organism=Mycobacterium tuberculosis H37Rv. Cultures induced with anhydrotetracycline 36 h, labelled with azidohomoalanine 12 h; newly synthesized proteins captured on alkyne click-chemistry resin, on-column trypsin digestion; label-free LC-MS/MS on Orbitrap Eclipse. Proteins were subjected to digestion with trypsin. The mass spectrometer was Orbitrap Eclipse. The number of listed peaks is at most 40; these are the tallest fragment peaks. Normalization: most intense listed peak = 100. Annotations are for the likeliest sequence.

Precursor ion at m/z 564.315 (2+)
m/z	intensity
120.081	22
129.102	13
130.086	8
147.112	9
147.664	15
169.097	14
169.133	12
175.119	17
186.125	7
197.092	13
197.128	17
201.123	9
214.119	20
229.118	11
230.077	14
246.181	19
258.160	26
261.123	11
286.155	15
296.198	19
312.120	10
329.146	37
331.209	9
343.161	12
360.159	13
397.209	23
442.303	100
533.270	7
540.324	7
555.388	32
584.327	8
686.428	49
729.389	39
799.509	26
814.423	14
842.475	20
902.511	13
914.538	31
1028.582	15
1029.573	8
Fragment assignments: 175.119 -> y1 +R | 331.209 -> y3 +GV | 533.270 -> y5 +SD | 729.389 -> y7 +PV | 842.475 -> y8 +L | 286.155 -> b2 +WV | 258.160 -> a2
Proposed sequence: WVLPVSDGVR, 0.99
Modified residues: none
Elemental formula: C52H82N14O14
Calculated mass: 1126.6135 Da
Explained intensity: 17%
Backbone bonds with an ion: 5 of 9
Source protein: 1-deoxy-D-xylulose-5-phosphate synthase (dxs, P9WNS3)
Protein's organism: Mycobacterium tuberculosis
Observed mass: 1126.615 Da
Apparently also in the isolation window: VNDLMLPVVK, 2+, precursor 564.33. Ions: 147.112 -> y1 | 214.119 -> b2 | 246.181 -> y2 | 329.146 -> b3 | 442.303 -> y4 | 555.388 -> y5 | 686.428 -> y6 | 799.509 -> y7 | 914.538 -> y8 | 1028.582 -> y9